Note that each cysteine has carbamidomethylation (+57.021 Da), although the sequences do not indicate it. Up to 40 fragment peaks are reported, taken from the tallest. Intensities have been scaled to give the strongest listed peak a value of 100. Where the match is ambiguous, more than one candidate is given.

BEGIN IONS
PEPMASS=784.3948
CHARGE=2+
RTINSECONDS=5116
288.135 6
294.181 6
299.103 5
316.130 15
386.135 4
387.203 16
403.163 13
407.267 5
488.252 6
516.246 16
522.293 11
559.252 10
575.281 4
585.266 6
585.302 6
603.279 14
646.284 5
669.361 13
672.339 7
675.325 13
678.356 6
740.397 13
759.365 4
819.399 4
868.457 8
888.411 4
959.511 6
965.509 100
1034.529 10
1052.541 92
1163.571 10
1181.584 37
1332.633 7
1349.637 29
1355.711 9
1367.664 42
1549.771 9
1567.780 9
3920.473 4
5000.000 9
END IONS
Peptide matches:
1. SLWESPQAFDIFK: 50%
2. SLWESPQAFDLFK: 50%
Neutral mass: 1566.775 Da
Labelled peaks for the leading candidate: {"288.135": "internal-WE-CO", "294.181": "y2", "316.130": "internal-WE", "387.203": "b3", "403.163": "internal-WES", "407.267": "y3", "488.252": "a4", "516.246": "b4", "522.293": "y4", "559.252": "internal-PQAFD", "575.281": "a5", "585.266": "b5-H2O", "603.279": "b5", "669.361": "y5", "672.339": "internal-PQAFDI", "675.325": "y11-H2O^2", "740.397": "y6", "868.457": "y7", "965.509": "y8", "1034.529": "y9-H2O", "1052.541": "y9", "1163.571": "y10-H2O", "1181.584": "y10", "1367.664": "y11", "1567.780": "p"}

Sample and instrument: This one is from Adineta vaga. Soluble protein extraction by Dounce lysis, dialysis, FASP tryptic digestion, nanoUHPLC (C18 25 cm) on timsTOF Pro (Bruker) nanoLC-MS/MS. Conditions of this sample: material: whole animal soluble protein extract. Digestion: trypsin. Acquisition instrument: timsTOF Pro.